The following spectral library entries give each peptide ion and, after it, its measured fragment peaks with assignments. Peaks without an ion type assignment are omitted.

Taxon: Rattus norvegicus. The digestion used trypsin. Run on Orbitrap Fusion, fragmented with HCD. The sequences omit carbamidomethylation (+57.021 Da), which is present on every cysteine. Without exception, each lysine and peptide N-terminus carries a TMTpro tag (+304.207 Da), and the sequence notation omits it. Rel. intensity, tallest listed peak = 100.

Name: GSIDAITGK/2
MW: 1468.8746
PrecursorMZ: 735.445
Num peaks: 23
305.215 72 whole tag
334.241 6 a1
362.236 27 b1
421.273 13 a2
449.268 39 b2
451.320 83 y1
508.341 63 y2
534.358 18 a3
562.352 28 b3
609.389 78 y3
677.379 100 b4
720.421 8 a5
722.472 20 y4
726.438 11 precursor-H2O++
748.416 80 b5
793.509 46 y5
833.504 11 a6
861.500 63 b6
908.536 18 y6
962.548 18 b7
1019.568 7 b8
1020.564 8 b8 M+1
1108.651 5 y8
Match probability: 99%